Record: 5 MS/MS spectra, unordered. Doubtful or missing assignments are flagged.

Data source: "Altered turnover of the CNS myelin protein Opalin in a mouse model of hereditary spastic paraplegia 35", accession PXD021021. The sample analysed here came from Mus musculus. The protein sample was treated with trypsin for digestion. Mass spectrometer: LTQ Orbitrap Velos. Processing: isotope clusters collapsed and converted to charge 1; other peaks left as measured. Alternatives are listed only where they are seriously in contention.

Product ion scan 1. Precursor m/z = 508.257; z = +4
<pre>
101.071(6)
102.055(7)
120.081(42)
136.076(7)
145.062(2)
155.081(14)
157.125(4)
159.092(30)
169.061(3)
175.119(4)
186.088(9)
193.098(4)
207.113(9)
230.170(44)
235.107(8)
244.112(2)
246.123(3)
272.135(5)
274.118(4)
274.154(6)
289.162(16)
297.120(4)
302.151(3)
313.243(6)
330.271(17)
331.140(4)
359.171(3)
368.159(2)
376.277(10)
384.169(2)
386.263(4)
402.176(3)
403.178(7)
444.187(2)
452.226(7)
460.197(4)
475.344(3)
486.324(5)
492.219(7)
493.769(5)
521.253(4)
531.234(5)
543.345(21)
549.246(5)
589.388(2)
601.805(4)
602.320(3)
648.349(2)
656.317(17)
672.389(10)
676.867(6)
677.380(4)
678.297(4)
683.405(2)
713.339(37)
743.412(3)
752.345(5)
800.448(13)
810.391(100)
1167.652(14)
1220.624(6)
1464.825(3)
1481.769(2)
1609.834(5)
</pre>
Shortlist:
- FSWGAEGQK[TMT6plex]PGFGYGGR, 99%
Neutral mass: 2028.999 Da | Stretches of unproven order: F1-S2, G4-A5, G7-Q8, F12-G13
Labelled peaks:
<pre>
101.071(6) (imm. Q)
102.055(7) (imm. E)
120.081(42) (imm. F)
136.076(7) (imm. Y)
145.062(2) (unknown)
155.081(14) (int PG)
157.125(4) (unknown)
159.092(30) (imm. W)
169.061(3) (unknown)
175.119(4) (y1)
186.088(9) (int GQ)
193.098(4) (unknown)
207.113(9) (a2)
230.170(44) (tag ion)
235.107(8) (b2)
244.112(2) (unknown)
246.123(3) (int SW-CO)
272.135(5) (y3-NH3)
274.118(4) (int SW)
274.154(6) (unknown)
289.162(16) (y3)
297.120(4) (unknown)
302.151(3) (int PGF)
313.243(6) (unknown)
330.271(17) (unknown)
331.140(4) (int SWG)
359.171(3) (int PGFG)
368.159(2) (int FGY)
376.277(10) (unknown)
384.169(2) (unknown)
386.263(4) (unknown)
402.176(3) (int SWGA)
403.178(7) (b3-H2O)
444.187(2) (int WGAE)
452.226(7) (y4)
460.197(4) (b4-H2O)
475.344(3) (unknown)
486.324(5) (int QK[TMT6plex])
492.219(7) (y5-NH3)
493.769(5) (unknown)
521.253(4) (a5)
531.234(5) (b5-H2O)
543.345(21) (int GQK[TMT6plex])
549.246(5) (b5)
589.388(2) (unknown)
601.805(4) (b9-H2O^2)
602.320(3) (unknown)
648.349(2) (unknown)
656.317(17) (y6)
672.389(10) (int EGQK[TMT6plex])
676.867(6) (y11^2)
677.380(4) (unknown)
678.297(4) (b6)
683.405(2) (unknown)
713.339(37) (y7)
743.412(3) (unknown)
752.345(5) (unknown)
800.448(13) (unknown)
810.391(100) (y8)
1167.652(14) (y9)
1220.624(6) (b9)
1464.825(3) (unknown)
1481.769(2) (y12)
1609.834(5) (y14)
</pre>

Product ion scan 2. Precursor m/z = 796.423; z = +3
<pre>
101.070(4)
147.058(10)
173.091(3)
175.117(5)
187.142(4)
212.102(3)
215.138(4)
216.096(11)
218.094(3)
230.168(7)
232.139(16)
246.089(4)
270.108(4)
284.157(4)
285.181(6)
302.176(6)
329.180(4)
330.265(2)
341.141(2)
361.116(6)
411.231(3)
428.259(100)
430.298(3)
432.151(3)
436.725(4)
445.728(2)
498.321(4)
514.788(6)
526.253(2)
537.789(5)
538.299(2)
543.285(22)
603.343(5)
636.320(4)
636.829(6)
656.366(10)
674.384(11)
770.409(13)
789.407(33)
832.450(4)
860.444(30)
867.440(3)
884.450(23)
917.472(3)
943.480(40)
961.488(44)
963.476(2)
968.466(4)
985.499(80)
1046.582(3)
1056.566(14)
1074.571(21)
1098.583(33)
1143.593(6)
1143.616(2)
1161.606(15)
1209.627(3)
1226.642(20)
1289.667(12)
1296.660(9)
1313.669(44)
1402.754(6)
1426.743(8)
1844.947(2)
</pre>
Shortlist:
- K[TMT6plex]AC[Propionamide]ADATLSQITNNIDPVGR, 99%
Protein match: Guanine nucleotide-binding protein G(I)/G(S)/G(T) subunit beta-1 (Gnb1, P62874) | Neutral mass: 2386.247 Da | Stretches of unproven order: K1-C3, P17-V18
Labelled peaks:
<pre>
101.070(4) (imm. Q)
147.058(10) (unknown)
173.091(3) (int AT)
175.117(5) (y1)
187.142(4) (int TL-CO)
212.102(3) (unknown)
215.138(4) (int TL)
216.096(11) (int SQ)
218.094(3) (int AC[Propionamide]-CO)
230.168(7) (tag ion)
232.139(16) (y2)
246.089(4) (int AC[Propionamide])
270.108(4) (unknown)
284.157(4) (unknown)
285.181(6) (unknown)
302.176(6) (b3^2)
329.180(4) (b4-NH3^2)
330.265(2) (a1)
341.141(2) (unknown)
361.116(6) (int C[Propionamide]AD)
411.231(3) (y4-NH3)
428.259(100) (y4)
430.298(3) (unknown)
432.151(3) (int AC[Propionamide]AD)
436.725(4) (unknown)
445.728(2) (unknown)
498.321(4) (unknown)
514.788(6) (unknown)
526.253(2) (y5-NH3)
537.789(5) (b8^2)
538.299(2) (unknown)
543.285(22) (y5)
603.343(5) (b3)
636.320(4) (unknown)
636.829(6) (b10-NH3^2)
656.366(10) (y6)
674.384(11) (b4)
770.409(13) (y7)
789.407(33) (b5)
832.450(4) (a6)
860.444(30) (b6)
867.440(3) (unknown)
884.450(23) (y8)
917.472(3) (unknown)
943.480(40) (b7-H2O)
961.488(44) (b7)
963.476(2) (unknown)
968.466(4) (y9-NH3)
985.499(80) (y9)
1046.582(3) (a8)
1056.566(14) (b8-H2O)
1074.571(21) (b8)
1098.583(33) (y10)
1143.593(6) (b9-H2O)
1143.616(2) (unknown)
1161.606(15) (b9)
1209.627(3) (y11-NH3)
1226.642(20) (y11)
1289.667(12) (b10)
1296.660(9) (unknown)
1313.669(44) (y12)
1402.754(6) (b11)
1426.743(8) (y13)
1844.947(2) (b15)
</pre>

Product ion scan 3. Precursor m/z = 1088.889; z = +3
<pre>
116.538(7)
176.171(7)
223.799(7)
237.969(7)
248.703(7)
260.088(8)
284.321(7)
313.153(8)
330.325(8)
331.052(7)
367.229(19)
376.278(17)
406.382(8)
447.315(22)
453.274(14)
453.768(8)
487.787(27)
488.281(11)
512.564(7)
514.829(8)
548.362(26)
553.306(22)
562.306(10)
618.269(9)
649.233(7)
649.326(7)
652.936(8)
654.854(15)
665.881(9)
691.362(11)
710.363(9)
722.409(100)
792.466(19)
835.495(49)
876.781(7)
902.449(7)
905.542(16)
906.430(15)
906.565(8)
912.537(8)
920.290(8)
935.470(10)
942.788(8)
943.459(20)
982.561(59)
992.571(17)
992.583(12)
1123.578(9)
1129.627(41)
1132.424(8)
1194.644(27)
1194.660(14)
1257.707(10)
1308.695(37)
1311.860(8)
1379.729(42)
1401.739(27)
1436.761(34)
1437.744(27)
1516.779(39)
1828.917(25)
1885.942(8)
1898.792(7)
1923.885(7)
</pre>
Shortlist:
- [TMT6plex]-HTGPGILSMANAGPNTN[Deamidated]GSQFFIC[Propionamide]TAK[TMT6plex], 85%
Protein match: Peptidyl-prolyl cis-trans isomerase A (Ppia, P17742) | Neutral mass: 3263.645 Da | Stretches of unproven order: T2-I6, P14-T16, G18-S19
Labelled peaks:
<pre>
116.538(7) (unknown)
176.171(7) (unknown)
223.799(7) (unknown)
237.969(7) (unknown)
248.703(7) (unknown)
260.088(8) (int N[Deamidated]GS)
284.321(7) (unknown)
313.153(8) (int PNT)
330.325(8) (unknown)
331.052(7) (unknown)
367.229(19) (b1)
376.278(17) (y1)
406.382(8) (unknown)
447.315(22) (y2)
453.274(14) (b7^2)
453.768(8) (unknown)
487.787(27) (b8-H2O^2)
488.281(11) (unknown)
512.564(7) (unknown)
514.829(8) (unknown)
548.362(26) (y3)
553.306(22) (b9-H2O^2)
562.306(10) (b9^2)
618.269(9) (unknown)
649.233(7) (unknown)
649.326(7) (unknown)
652.936(8) (unknown)
654.854(15) (b11^2)
665.881(9) (unknown)
691.362(11) (unknown)
710.363(9) (b13-NH3^2)
722.409(100) (y4)
792.466(19) (b6)
835.495(49) (y5)
876.781(7) (unknown)
902.449(7) (unknown)
905.542(16) (b7)
906.430(15) (y14-NH3^2)
906.565(8) (unknown)
912.537(8) (unknown)
920.290(8) (unknown)
935.470(10) (unknown)
942.788(8) (unknown)
943.459(20) (y15^2)
982.561(59) (y6)
992.571(17) (b8)
992.583(12) (unknown)
1123.578(9) (unknown)
1129.627(41) (y7)
1132.424(8) (unknown)
1194.644(27) (b10)
1194.660(14) (unknown)
1257.707(10) (y8)
1308.695(37) (b11)
1311.860(8) (unknown)
1379.729(42) (b12)
1401.739(27) (y10)
1436.761(34) (b13)
1437.744(27) (unknown)
1516.779(39) (y11)
1828.917(25) (y14)
1885.942(8) (y15)
1898.792(7) (unknown)
1923.885(7) (unknown)
</pre>

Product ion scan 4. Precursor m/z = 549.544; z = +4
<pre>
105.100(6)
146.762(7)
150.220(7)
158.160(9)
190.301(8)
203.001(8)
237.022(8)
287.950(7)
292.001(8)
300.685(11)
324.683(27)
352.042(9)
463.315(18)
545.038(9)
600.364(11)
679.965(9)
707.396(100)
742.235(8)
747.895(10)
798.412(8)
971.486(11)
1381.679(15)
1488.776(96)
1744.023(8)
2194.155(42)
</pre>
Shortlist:
- [TMT6plex]-K[Lactyl]YNTDC[Propionamide]VQGLTHSK[TMT6plex], 40%
Neutral mass: 2194.147 Da
Labelled peaks:
<pre>
105.100(6) (unknown)
146.762(7) (unknown)
150.220(7) (unknown)
158.160(9) (unknown)
190.301(8) (unknown)
203.001(8) (unknown)
237.022(8) (unknown)
287.950(7) (unknown)
292.001(8) (unknown)
300.685(11) (y3^2)
324.683(27) (unknown)
352.042(9) (unknown)
463.315(18) (y2)
545.038(9) (prec-H2O^4)
600.364(11) (y3)
679.965(9) (unknown)
707.396(100) (b3)
742.235(8) (unknown)
747.895(10) (b10^2)
798.412(8) (b11^2)
971.486(11) (unknown)
1381.679(15) (b9)
1488.776(96) (y11)
1744.023(8) (unknown)
2194.155(42) (unknown)
</pre>

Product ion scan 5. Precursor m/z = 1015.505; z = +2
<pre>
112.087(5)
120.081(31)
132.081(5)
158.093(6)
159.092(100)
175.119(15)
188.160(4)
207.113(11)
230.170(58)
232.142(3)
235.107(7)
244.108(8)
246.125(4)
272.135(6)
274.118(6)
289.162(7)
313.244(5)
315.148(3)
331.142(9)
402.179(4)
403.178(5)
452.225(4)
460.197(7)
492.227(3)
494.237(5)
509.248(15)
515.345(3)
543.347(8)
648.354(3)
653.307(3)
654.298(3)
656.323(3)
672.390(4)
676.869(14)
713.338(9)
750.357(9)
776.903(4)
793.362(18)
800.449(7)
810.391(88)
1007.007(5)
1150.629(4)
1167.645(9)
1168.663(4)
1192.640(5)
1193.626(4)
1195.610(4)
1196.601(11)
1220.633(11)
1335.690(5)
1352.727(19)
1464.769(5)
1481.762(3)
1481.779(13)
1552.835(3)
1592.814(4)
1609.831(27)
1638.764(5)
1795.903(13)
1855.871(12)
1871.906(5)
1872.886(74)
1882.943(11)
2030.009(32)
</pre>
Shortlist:
- FSWGAEGQK[TMT6plex]PGFGYGGR, 99%
Neutral mass: 2028.995 Da | Stretches of unproven order: none
Labelled peaks:
<pre>
112.087(5) (imm. R-NH3)
120.081(31) (imm. F)
132.081(5) (unknown)
158.093(6) (y1-NH3)
159.092(100) (imm. W)
175.119(15) (y1)
188.160(4) (unknown)
207.113(11) (a2)
230.170(58) (tag ion)
232.142(3) (y2)
235.107(7) (b2)
244.108(8) (int WG)
246.125(4) (int SW-CO)
272.135(6) (y3-NH3)
274.118(6) (int SW)
289.162(7) (y3)
313.244(5) (unknown)
315.148(3) (unknown)
331.142(9) (int SWG)
402.179(4) (int SWGA)
403.178(5) (b3-H2O)
452.225(4) (y4)
460.197(7) (b4-H2O)
492.227(3) (y5-NH3)
494.237(5) (unknown)
509.248(15) (y5)
515.345(3) (unknown)
543.347(8) (int GQK[TMT6plex])
648.354(3) (y10^2)
653.307(3) (unknown)
654.298(3) (unknown)
656.323(3) (y6)
672.390(4) (int EGQK[TMT6plex])
676.869(14) (y11^2)
713.338(9) (y7)
750.357(9) (unknown)
776.903(4) (y13^2)
793.362(18) (y8-NH3)
800.449(7) (unknown)
810.391(88) (y8)
1007.007(5) (prec-NH3^2)
1150.629(4) (y9-NH3)
1167.645(9) (y9)
1168.663(4) (unknown)
1192.640(5) (a9)
1193.626(4) (unknown)
1195.610(4) (unknown)
1196.601(11) (unknown)
1220.633(11) (b9)
1335.690(5) (y11-NH3)
1352.727(19) (y11)
1464.769(5) (unknown)
1481.762(3) (y12)
1481.779(13) (unknown)
1552.835(3) (unknown)
1592.814(4) (y14-NH3)
1609.831(27) (y14)
1638.764(5) (unknown)
1795.903(13) (y15)
1855.871(12) (b16)
1871.906(5) (unknown)
1872.886(74) (unknown)
1882.943(11) (y16)
2030.009(32) (prec)
</pre>